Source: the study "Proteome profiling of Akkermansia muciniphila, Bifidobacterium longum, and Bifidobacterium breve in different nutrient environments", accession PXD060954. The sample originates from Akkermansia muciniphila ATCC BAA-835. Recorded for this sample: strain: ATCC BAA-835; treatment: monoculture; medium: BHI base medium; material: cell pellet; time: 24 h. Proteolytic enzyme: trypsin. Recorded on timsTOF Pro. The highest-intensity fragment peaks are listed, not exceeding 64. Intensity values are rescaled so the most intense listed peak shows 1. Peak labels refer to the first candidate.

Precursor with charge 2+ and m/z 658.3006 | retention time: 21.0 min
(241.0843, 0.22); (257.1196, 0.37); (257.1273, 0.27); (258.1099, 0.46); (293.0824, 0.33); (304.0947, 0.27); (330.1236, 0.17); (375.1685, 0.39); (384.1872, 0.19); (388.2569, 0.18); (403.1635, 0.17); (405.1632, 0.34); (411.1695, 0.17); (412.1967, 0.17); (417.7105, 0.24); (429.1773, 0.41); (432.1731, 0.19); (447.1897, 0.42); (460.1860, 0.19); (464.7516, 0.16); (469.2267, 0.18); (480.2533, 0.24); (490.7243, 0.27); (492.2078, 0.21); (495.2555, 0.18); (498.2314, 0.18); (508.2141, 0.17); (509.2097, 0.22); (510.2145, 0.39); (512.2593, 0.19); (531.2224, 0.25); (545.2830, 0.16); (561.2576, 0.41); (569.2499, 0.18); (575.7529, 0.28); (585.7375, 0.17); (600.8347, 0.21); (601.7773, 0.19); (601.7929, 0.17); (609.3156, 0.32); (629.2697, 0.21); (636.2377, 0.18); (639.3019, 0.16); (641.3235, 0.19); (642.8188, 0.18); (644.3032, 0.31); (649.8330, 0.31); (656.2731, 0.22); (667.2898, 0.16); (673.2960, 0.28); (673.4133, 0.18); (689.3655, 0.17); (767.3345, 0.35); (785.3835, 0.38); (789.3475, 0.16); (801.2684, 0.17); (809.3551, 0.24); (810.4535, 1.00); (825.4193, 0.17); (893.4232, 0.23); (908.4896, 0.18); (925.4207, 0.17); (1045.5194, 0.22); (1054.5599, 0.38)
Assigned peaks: {"785.3835": "y_6", "304.0947": "b_3", "403.1635": "b_4", "460.1860": "b_5", "531.2224": "b_6", "644.3032": "b_7", "258.1099": "y_2-NH3", "492.2078": "y_4-NH3", "789.3475": "b_8-H2O", "375.1685": "a_4"}
Proposed sequence: DMGVGALYFSQQ
Conf.: likely
Measured neutral mass: 1314.587 Da